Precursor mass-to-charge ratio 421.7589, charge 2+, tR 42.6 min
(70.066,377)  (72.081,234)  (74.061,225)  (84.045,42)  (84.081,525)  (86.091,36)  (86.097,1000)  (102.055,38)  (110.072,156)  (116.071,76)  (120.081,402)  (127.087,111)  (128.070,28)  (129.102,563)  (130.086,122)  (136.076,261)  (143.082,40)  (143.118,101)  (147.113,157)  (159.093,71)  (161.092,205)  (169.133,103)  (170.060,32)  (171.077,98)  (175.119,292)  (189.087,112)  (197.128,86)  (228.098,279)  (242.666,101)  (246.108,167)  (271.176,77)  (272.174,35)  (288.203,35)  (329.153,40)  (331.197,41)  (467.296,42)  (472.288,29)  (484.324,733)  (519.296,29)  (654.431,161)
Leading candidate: TSGIPVIR
Estimated confidence: 99%
Elemental formula: C37H67N11O11
Precursor error: +1.3 ppm
Bonds covered: 5 of 7
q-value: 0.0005
Source protein: GOLD domain-containing protein (DPMN_181313, A0A9D4DE74)
Residues whose order the peaks leave open: T1-S2, P5-V6
Ion assignments: 175.119 (y1+) | 288.203 (y2+) | 484.324 (y4+) | 242.666 (y4++) | 654.431 (y6+) | 189.087 (b2+) | 246.108 (b3+) | 271.176 (y2-NH3+) | 467.296 (y4-NH3+) | 171.077 (b2-H2O+) | 228.098 (b3-H2O+) | 74.061 (a1+) | 161.092 (a2+) | 169.133 (internal-PV-CO) | 197.128 (internal-PV) | 70.066 (imm P) | 72.081 (imm V) | 86.097 (imm L/I)

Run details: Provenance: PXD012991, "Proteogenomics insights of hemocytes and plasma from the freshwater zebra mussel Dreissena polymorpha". The sample comes from Dreissena polymorpha. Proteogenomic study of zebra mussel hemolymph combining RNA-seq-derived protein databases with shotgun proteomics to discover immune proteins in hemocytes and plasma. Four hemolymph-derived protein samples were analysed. Proteins were subjected to digestion with trypsin. Acquisition was done on Q Exactive.